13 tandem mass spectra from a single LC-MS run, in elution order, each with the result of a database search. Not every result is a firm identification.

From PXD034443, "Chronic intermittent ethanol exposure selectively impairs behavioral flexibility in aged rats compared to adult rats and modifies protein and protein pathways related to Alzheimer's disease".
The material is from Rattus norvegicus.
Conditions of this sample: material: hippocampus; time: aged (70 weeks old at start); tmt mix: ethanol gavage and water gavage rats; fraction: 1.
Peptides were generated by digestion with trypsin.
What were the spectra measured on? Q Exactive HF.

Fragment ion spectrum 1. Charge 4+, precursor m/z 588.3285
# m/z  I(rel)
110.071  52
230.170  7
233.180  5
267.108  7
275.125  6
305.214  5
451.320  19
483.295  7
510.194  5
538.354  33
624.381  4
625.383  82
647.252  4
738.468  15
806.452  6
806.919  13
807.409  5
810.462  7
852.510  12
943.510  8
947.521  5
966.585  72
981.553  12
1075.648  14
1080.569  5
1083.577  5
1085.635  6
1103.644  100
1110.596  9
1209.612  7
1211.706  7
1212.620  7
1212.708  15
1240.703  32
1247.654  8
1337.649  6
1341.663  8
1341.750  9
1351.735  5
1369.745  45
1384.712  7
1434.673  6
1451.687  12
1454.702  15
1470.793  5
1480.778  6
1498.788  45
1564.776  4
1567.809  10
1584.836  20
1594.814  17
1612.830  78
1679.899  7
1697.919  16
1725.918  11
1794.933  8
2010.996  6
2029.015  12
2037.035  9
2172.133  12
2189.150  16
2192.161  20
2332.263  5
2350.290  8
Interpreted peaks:
| m/z | ion |
|---|---|
| 451.320 | y1 +K(+304.21) |
| 538.354 | y2 +S |
| 625.383 | y3 +S |
| 738.468 | y4 +I |
| 852.510 | y5 +N |
| 981.553 | y6 +E |
| 1110.596 | y7 +E |
| 1247.654 | y8 +H |
| 1384.712 | y9 +H |
| 966.585 | b3 +(+304.21)-K(+304.21)NN(+0.98) |
| 1103.644 | b4 +H |
| 1240.703 | b5 +H |
| 1369.745 | b6 +E |
| 1498.788 | b7 +E |
| 1612.830 | b8 +N |
| 806.919 | b8^2 |
| 1725.918 | b9 +I |
| 1085.635 | b4-H2O |
| 1351.735 | b6-H2O |
| 1480.778 | b7-H2O |
| 1594.814 | b8-H2O |
| 1794.933 | b10-H2O |
| 1075.648 | a4 |
| 1212.708 | a5 |
| 1341.750 | a6 |
| 1470.793 | a7 |
| 1584.836 | a8 |
| 1697.919 | a9 |
| 2350.290 | prec |
| 267.108 | HE internal |
| 275.125 | HH internal |
| 510.194 | HEEN internal |
| 110.071 | imm(H) |
| 305.214 | intact tag |
Best hit: (+304.21)-K(+304.21)NN(+0.98)HHEENISSK(+304.21)
Confidence: leaning, 65%
Alternatives: (+304.21)-K(+304.21)N(+0.98)NHHEENISSK(+304.21), doubtful, 30%
These differ only in where the modification sits.

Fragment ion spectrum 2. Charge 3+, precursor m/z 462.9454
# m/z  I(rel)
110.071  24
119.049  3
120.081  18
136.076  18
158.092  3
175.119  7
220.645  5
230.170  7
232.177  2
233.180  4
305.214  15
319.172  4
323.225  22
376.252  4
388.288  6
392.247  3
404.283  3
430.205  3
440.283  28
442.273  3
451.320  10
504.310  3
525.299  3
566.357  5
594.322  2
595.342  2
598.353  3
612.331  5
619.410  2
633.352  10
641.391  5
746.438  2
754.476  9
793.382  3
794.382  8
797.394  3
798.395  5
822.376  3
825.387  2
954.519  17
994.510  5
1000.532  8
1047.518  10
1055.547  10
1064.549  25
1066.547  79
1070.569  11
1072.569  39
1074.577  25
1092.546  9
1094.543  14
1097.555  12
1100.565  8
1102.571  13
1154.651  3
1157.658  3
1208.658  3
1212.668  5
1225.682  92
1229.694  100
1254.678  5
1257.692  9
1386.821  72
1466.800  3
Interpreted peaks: none
Best hit: no peptide assigned

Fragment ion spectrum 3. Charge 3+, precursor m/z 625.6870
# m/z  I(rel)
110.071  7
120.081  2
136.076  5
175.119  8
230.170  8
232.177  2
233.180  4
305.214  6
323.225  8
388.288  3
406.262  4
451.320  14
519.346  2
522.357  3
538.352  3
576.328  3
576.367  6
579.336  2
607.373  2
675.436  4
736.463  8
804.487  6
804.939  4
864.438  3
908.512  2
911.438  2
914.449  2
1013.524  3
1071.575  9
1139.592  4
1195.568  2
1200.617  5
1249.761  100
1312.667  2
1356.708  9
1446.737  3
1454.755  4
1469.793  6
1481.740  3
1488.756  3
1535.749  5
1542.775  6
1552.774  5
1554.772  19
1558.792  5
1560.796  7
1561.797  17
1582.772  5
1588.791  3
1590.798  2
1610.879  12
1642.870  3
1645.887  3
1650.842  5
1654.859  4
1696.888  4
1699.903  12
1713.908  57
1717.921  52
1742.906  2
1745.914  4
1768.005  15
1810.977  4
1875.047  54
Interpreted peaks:
| m/z | ion |
|---|---|
| 175.119 | y1 +R |
| 736.463 | y3 +K(+304.21)E |
| 908.512 | y5 +GD |
| 1071.575 | y6 +Y |
| 1200.617 | y7 +E |
| 1356.708 | y9 +GV |
| 1469.793 | y10 +L |
| 406.262 | b1 +(+304.21)-T |
| 519.346 | b2 +L |
| 576.367 | b3 +G |
| 675.436 | b4 +V |
| 1139.592 | b8 |
| 1875.047 | prec |
| 136.076 | imm(Y) |
| 305.214 | intact tag |
Best hit: (+304.21)-TLGVEYGDK(+304.21)ER
Confidence: fairly confident, 90%
Modifications: a TMTpro tag on the N-terminus and a TMTpro tag on K9 | From protein: Guanine nucleotide-binding protein G(o) subunit alpha (Gnao1, P59215) | Protein's organism: Rattus norvegicus | Order not fixed by the main ion series: G7-D8, K9-E10

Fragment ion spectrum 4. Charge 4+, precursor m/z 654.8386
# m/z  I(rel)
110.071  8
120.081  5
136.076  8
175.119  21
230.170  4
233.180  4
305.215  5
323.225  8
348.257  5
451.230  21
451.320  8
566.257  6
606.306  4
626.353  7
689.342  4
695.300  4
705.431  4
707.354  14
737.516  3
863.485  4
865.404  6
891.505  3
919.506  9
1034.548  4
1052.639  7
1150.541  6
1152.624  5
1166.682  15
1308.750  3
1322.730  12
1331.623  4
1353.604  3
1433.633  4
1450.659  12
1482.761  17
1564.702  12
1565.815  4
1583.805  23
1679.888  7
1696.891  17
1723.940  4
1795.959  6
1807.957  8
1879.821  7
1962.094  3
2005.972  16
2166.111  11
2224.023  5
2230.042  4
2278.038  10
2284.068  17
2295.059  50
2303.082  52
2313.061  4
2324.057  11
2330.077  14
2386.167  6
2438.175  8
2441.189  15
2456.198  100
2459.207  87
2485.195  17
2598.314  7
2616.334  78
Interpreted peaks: none
Best hit: no confident match

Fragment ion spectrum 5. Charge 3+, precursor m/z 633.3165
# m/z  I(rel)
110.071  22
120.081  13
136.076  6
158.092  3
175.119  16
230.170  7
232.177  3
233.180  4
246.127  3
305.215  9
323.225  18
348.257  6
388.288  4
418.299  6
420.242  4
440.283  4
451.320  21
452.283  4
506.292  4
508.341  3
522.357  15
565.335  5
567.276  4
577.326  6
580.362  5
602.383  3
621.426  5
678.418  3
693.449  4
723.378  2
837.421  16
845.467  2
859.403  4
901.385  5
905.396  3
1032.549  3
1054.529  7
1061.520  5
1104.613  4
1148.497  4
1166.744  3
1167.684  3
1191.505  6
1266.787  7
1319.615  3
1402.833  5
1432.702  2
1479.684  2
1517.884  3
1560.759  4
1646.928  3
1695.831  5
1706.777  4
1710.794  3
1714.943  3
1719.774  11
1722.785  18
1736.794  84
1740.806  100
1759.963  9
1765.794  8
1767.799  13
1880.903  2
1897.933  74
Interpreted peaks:
| m/z | ion |
|---|---|
| 175.119 | y1 +R |
| 723.378 | y6 |
| 837.421 | y7 +N |
| 1479.684 | y13 |
| 506.292 | b2 +(+304.21)-NS |
| 577.326 | b3 +A |
| 1061.520 | b7 |
| 1319.615 | b10 +NSG |
| 1432.702 | b11 +I |
| 1560.759 | b12 +Q |
| 158.092 | y1-NH3 |
| 1191.505 | y10-NH3 |
| 1897.933 | prec |
| 120.081 | imm(F) |
| 136.076 | imm(Y) |
| 305.215 | intact tag |
Best hit: (+304.21)-NSAISFDNSGIQYR and a sodium ion in place of a proton (+21.982 Da), position not fixed by the fragments
Confidence: tentative, 40%

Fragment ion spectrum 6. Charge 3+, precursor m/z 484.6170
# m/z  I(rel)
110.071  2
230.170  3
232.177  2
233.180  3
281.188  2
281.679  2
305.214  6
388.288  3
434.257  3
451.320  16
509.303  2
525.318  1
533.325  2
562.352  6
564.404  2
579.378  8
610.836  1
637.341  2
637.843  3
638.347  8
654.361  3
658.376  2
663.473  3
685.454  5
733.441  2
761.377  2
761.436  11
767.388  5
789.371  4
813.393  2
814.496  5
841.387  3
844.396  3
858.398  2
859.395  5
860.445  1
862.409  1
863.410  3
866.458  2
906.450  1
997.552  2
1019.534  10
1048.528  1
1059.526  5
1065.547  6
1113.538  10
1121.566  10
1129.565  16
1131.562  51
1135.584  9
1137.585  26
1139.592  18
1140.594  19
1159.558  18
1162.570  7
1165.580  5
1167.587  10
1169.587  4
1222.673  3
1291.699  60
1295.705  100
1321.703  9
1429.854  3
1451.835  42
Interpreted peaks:
| m/z | ion |
|---|---|
| 451.320 | y1 +K(+304.21) |
| 564.404 | y2 +I |
| 663.473 | y3 +V |
| 814.496 | y4 +E(+21.98) |
| 509.303 | b2 +(+304.21)-GF |
| 638.347 | b3 +E |
| 789.371 | b4 +E(+21.98) |
| 761.377 | a4 |
| 1451.835 | prec |
| 305.214 | intact tag |
Best hit: (+304.21)-GFEEVIK(+304.21) plus a sodium ion in place of a proton (+21.982 Da), site not determined
Confidence: tentative, 40%

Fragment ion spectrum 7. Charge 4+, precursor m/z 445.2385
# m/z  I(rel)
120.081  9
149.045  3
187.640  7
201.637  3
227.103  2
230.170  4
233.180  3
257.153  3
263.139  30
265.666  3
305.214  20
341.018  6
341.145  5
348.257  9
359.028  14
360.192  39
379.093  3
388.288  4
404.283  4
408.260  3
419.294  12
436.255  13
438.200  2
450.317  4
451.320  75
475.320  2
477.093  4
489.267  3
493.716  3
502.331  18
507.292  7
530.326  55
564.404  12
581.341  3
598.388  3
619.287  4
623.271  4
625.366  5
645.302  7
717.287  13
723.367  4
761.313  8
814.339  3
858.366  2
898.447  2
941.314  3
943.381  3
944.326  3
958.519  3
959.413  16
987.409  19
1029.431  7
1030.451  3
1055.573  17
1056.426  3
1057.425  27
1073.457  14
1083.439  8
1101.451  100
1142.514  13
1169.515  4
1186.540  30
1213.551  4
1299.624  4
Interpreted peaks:
| m/z | ion |
|---|---|
| 451.320 | y1 +K(+304.21) |
| 564.404 | y2 +I |
| 958.519 | y5 +E(+37.95)NI |
| 1055.573 | y6 +P |
| 436.255 | b1 +(+304.21)-M |
| 507.292 | b2 +A |
| 723.367 | b4 +TD |
| 987.409 | b6 +PE(+37.95) |
| 1101.451 | b7 +N |
| 1083.439 | b7-H2O |
| 408.260 | a1 |
| 959.413 | a6 |
| 1073.457 | a7 |
| 379.093 | PE(+37.95)N internal |
| 305.214 | intact tag |
Best hit: (+304.21)-MATDPENIIK(+304.21) plus a calcium ion in place of two protons (+37.947 Da), site not determined
Confidence: fairly confident, 90%
From protein: Synaptophysin (Syp, P07825) | Protein's organism: Rattus norvegicus

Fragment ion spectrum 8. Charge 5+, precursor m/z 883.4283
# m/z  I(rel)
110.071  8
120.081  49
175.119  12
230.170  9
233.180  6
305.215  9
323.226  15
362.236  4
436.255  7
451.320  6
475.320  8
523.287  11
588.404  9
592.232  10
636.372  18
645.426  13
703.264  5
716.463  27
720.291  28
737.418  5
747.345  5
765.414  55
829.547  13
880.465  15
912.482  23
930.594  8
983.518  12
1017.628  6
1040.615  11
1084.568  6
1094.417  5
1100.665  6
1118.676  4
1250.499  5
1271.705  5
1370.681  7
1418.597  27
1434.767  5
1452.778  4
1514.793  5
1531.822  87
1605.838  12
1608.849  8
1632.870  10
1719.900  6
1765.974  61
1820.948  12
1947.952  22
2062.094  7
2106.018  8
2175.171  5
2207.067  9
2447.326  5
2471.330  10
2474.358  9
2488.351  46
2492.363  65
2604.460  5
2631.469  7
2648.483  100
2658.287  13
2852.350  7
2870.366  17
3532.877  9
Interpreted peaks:
| m/z | ion |
|---|---|
| 175.119 | y1 +R |
| 592.232 | y4 +PC(+57.02)C(+57.02) |
| 720.291 | y5 +Q |
| 1094.417 | y8 +QMD |
| 1250.499 | y10 +GV |
| 1418.597 | y12 +PA |
| 1947.952 | y14 +PK(+304.21) |
| 2106.018 | y16 +GT |
| 2207.067 | y17 +T |
| 2658.287 | y22 |
| 2870.366 | y24 +PN(+0.98) |
| 436.255 | b1 +(+304.21)-M |
| 523.287 | b2 +S |
| 636.372 | b3 +L |
| 765.414 | b4 +E |
| 912.482 | b5 +F |
| 983.518 | b6 +A |
| 1084.568 | b7 +T |
| 703.264 | y5-NH3 |
| 2852.350 | y24-H2O |
| 737.418 | a4 |
| 110.071 | imm(H) |
| 120.081 | imm(F) |
| 305.215 | intact tag |
Best hit: (+304.21)-MSLEFATGDGTQPN(+0.98)GGLSHTGTPK(+304.21)PAGVQMDQPC(+57.02)C(+57.02)R selected as M+1
Confidence: fairly confident, 90%
Modifications: a TMTpro tag on the N-terminus, deamidation on N14, a TMTpro tag on K24, carbamidomethylation on C34 and carbamidomethylation on C35 | From protein: Endophilin-A1 (Sh3gl2, O35179) | Protein's organism: Rattus norvegicus | Order not fixed by the main ion series: G8-Q12, P13-N14, G15-H19, G21-T22, P23-K24, P25-A26, G27-V28, Q29-D31, P33-C35

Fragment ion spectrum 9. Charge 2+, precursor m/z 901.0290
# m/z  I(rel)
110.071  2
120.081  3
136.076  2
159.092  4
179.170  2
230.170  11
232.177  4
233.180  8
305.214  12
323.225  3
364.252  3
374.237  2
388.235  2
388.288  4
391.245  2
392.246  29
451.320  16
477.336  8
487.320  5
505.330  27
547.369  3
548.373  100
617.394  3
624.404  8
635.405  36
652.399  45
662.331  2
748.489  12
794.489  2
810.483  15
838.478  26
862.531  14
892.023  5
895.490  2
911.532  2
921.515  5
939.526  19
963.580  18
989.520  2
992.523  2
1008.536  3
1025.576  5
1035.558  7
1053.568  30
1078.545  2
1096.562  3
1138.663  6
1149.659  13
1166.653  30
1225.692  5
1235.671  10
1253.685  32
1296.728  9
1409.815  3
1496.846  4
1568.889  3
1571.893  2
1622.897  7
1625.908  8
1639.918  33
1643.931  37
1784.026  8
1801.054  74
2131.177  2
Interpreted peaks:
| m/z | ion |
|---|---|
| 451.320 | y1 +K(+304.21) |
| 548.373 | y2 +P |
| 635.405 | y3 +S |
| 748.489 | y4 +L |
| 862.531 | y5 +N |
| 963.580 | y6 +T |
| 1149.659 | y7 +W |
| 1296.728 | y8 +F |
| 1409.815 | y9 +I |
| 392.246 | b1 +(+304.21)-S |
| 505.330 | b2 +I |
| 652.399 | b3 +F |
| 838.478 | b4 +W |
| 939.526 | b5 +T |
| 1053.568 | b6 +N |
| 1166.653 | b7 +L |
| 1253.685 | b8 +S |
| 617.394 | y3-H2O |
| 487.320 | b2-H2O |
| 921.515 | b5-H2O |
| 1035.558 | b6-H2O |
| 1235.671 | b8-H2O |
| 364.252 | a1 |
| 477.336 | a2 |
| 624.404 | a3 |
| 810.483 | a4 |
| 911.532 | a5 |
| 1025.576 | a6 |
| 1138.663 | a7 |
| 1225.692 | a8 |
| 892.023 | prec-H2O^2 |
| 1801.054 | prec |
| 120.081 | imm(F) |
| 159.092 | imm(W) |
| 305.214 | intact tag |
Best hit: (+304.21)-SIFWTNLSPK(+304.21)
Confidence: confident, 99%
Modifications: a TMTpro tag on the N-terminus and a TMTpro tag on K10 | From protein: Superoxide dismutase [Mn], mitochondrial (Sod2, P07895) | Protein's organism: Rattus norvegicus | Order not fixed by the main ion series: none

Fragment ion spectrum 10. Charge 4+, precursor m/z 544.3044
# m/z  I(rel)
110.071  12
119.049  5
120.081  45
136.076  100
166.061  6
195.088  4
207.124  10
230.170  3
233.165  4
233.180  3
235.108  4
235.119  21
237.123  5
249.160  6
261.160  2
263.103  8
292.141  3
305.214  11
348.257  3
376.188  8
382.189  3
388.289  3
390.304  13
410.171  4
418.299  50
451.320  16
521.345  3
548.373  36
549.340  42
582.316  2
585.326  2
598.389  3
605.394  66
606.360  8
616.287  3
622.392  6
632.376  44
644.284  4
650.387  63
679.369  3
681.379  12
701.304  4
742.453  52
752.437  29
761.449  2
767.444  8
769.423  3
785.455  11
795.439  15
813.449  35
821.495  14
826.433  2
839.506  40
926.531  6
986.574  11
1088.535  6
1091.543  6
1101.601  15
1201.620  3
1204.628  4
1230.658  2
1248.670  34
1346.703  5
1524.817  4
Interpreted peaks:
| m/z | ion |
|---|---|
| 451.320 | y1 +K(+304.21) |
| 548.373 | y2 +P |
| 605.394 | y3 +G |
| 742.453 | y4 +H |
| 839.506 | y5 +P |
| 986.574 | y6 +F |
| 1101.601 | y7 +D |
| 1248.670 | y8 +F |
| 681.379 | y9^2 +L |
| 1524.817 | y10 +Y |
| 418.299 | b1 +(+304.21)-I |
| 549.340 | b2 +M |
| 650.387 | b3 +T |
| 813.449 | b4 +Y |
| 926.531 | b5 +L |
| 1230.658 | y8-H2O |
| 632.376 | b3-H2O |
| 795.439 | b4-H2O |
| 390.304 | a1 |
| 521.345 | a2 |
| 622.392 | a3 |
| 785.455 | a4 |
| 195.088 | HG internal |
| 207.124 | PH-CO internal |
| 233.165 | LF-CO internal |
| 235.108 | FD-CO internal |
| 235.119 | PH internal |
| 261.160 | LF internal |
| 263.103 | FD internal |
| 292.141 | PHG internal |
| 376.188 | LFD internal |
| 382.189 | FPH internal |
| 410.171 | FDF internal |
| 110.071 | imm(H) |
| 120.081 | imm(F) |
| 136.076 | imm(Y) |
| 305.214 | intact tag |
Best hit: (+304.21)-IMTYLFDFPHGPK(+304.21)
Confidence: confident, 99%
Modifications: a TMTpro tag on the N-terminus and a TMTpro tag on K13 | From protein: Cytosolic purine 5'-nucleotidase (Nt5c2, D3ZMY7) | Protein's organism: Rattus norvegicus | Order not fixed by the main ion series: none

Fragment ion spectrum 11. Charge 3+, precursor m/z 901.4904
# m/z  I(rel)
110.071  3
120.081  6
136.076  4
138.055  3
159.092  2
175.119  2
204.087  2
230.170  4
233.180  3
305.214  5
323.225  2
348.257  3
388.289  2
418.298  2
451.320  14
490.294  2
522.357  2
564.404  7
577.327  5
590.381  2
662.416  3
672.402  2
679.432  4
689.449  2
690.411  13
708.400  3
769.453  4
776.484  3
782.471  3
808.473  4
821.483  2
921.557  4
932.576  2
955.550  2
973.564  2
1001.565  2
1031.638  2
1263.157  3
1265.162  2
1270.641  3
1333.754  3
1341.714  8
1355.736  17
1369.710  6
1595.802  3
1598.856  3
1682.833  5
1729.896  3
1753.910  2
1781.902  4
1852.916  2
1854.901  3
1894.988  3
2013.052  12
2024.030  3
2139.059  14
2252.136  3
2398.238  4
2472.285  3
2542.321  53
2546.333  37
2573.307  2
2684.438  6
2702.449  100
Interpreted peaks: none
Best hit: no confident match

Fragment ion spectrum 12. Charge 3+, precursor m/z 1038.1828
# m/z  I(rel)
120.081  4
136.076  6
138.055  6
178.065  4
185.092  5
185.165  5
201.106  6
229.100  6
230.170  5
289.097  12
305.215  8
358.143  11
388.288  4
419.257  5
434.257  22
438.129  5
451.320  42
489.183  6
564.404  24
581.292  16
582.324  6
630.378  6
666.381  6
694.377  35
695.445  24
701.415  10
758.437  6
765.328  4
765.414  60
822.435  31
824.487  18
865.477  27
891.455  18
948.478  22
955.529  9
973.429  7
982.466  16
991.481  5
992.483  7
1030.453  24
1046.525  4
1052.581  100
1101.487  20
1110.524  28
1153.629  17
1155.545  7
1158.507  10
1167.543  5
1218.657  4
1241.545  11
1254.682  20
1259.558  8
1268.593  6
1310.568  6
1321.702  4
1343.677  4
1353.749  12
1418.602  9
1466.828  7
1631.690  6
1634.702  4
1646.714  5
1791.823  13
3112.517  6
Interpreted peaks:
| m/z | ion |
|---|---|
| 451.320 | y1 +K(+304.21) |
| 564.404 | y2 +L |
| 695.445 | y3 +M |
| 824.487 | y4 +E |
| 955.529 | y5 +M |
| 1052.581 | y6 +P |
| 1153.629 | y7 +T |
| 1254.682 | y8 +T |
| 1353.749 | y9 +V |
| 1466.828 | y10 +I |
| 434.257 | b1 +(+304.21)-E |
| 581.292 | b2 +M(+15.99) |
| 694.377 | b3 +L |
| 765.414 | b4 +A |
| 822.435 | b5 +G |
| 973.429 | b6 +C(+47.98) |
| 1030.453 | b7 +G |
| 1101.487 | b8 +A |
| 1158.507 | b9 +G |
| 1259.558 | b10 +T |
| 1646.714 | b13 +C(+57.02)QV |
| 630.378 | b3-CH4SO |
| 701.415 | b4-CH4SO |
| 758.437 | b5-CH4SO |
| 1241.545 | b10-H2O |
| 666.381 | a3 |
| 3112.517 | prec |
| 201.106 | PM-CO internal |
| 229.100 | PM internal |
| 289.097 | C(+57.02)Q internal |
| 358.143 | PME internal |
| 489.183 | PMEM internal |
| 305.215 | intact tag |
Best hit: (+304.21)-EM(+15.99)LAGC(+47.98)GAGTC(+57.02)QVIVTTPMEMLK(+304.21)
Confidence: fairly confident, 90%
Modifications: a TMTpro tag on the N-terminus, oxidation on M2, trioxidation on C6, carbamidomethylation on C11 and a TMTpro tag on K23 | From protein: Mitochondrial glutamate carrier 1 (Slc25a22, A0A0G2K5L2) | Protein's organism: Rattus norvegicus | Order not fixed by the main ion series: C11-V13

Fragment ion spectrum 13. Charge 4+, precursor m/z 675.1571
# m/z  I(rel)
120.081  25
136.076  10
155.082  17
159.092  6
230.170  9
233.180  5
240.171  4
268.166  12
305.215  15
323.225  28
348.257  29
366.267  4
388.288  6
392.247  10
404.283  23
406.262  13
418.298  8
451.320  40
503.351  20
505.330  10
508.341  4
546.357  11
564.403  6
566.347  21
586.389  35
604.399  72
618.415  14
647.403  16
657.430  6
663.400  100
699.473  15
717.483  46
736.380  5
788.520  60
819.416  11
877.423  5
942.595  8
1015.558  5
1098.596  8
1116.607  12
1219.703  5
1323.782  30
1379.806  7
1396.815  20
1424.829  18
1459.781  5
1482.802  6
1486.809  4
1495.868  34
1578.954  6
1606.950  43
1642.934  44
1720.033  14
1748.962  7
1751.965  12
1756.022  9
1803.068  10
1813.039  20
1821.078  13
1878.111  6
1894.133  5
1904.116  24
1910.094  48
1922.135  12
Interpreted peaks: none
Best hit: no reliable match